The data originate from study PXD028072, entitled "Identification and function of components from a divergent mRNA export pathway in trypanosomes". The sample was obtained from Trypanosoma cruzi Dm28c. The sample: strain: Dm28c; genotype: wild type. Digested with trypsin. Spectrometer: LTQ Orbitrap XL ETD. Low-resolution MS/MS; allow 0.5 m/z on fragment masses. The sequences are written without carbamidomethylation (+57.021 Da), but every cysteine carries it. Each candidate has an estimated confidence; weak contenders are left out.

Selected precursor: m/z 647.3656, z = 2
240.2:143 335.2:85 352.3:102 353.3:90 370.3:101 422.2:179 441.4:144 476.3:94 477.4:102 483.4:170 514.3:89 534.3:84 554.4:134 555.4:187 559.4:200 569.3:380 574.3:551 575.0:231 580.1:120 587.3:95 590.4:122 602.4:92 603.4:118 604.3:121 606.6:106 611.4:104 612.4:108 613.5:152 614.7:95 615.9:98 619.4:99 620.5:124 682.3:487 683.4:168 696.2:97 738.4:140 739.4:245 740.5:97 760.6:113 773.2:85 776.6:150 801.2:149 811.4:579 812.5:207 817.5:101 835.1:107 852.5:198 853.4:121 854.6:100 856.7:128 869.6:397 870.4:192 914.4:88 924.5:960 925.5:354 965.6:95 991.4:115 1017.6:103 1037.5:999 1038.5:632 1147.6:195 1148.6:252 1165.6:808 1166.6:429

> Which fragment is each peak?
335.2 = y3 +GMK, 422.2 = y4 +S, 569.3 = y5 +F, 682.3 = y6 +L, 811.4 = y7 +E, 924.5 = y8 +L, 1037.5 = y9 +I, 1165.6 = y10 +Q, 370.3 = b3 +KQI, 483.4 = b4 +L, 612.4 = b5 +E, 1147.6 = b10, 1148.6 = y10-17, 240.2 = b2-17, 574.3 = b10(2+) or y10-18(2+), 683.4 = y6 13C, 812.5 = y7 13C, 925.5 = y8 13C, 1038.5 = y9 13C, 1166.6 = y10 13C

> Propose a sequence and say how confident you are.
KQILELFSGMK
Confidence: near certain